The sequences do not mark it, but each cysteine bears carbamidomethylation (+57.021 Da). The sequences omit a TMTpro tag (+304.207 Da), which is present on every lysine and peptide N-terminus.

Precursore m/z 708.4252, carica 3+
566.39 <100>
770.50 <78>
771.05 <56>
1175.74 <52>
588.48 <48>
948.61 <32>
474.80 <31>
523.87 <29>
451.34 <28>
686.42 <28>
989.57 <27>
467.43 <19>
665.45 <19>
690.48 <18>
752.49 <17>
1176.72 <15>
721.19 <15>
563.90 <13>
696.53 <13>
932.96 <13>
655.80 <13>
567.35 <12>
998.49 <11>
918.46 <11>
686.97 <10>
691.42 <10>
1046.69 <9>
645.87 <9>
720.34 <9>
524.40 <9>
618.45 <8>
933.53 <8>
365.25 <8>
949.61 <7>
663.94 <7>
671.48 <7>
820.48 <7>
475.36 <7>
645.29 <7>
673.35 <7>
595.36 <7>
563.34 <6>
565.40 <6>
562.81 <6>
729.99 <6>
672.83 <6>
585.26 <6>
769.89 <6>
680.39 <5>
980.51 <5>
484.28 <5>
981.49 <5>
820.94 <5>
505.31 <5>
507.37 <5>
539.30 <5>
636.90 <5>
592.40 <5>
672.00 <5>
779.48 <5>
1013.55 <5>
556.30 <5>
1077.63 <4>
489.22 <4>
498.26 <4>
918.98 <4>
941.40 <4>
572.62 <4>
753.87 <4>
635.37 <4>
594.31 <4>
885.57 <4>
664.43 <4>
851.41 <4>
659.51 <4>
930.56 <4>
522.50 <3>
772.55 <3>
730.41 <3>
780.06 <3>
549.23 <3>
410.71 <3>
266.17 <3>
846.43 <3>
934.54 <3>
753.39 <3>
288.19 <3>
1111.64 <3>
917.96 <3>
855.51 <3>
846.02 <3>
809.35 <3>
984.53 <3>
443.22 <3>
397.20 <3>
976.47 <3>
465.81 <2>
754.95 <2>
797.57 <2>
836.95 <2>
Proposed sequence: TVPAFLLEPVSVDK (99%)
Theoretical neutral mass: 2122.2535 Da; Error: +0.1 ppm; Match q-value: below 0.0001; Protein: L-arabinose-binding periplasmic protein AraF (KY5_6804c, A0A291QJR7); Species: Streptomyces formicae; Precursor neutral mass: 2122.254 Da
Identified fragments:
  451.34 y1
  467.43 b6^2+
  474.80 y6^2+
  505.31 b2
  523.87 b7^2+
  539.30 y7^2+
  566.39 y2
  567.35 y2 isotope
  588.48 b8^2+
  665.45 y3
  686.42 b10^2+
  721.19 b11-H2O^2+
  752.49 y4
  753.39 y4 isotope
  770.50 b12-H2O^2+
  820.48 b5
  930.56 y6-H2O
  933.53 b6
  934.54 b6 isotope
  948.61 y6
  949.61 y6 isotope
  1046.69 b7
  1077.63 y7
  1175.74 b8
  1176.72 b8 isotope

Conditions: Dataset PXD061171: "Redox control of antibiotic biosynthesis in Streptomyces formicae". Organism of origin: Streptomyces formicae. Experimental condition: material: whole-cell biomass; medium: SFM agar; time: 5 days growth. For digestion, trypsin was used. Recorded with CID fragmentation (instrument: Orbitrap Eclipse). Fragments were measured at unit resolution, so match them within 0.5 m/z.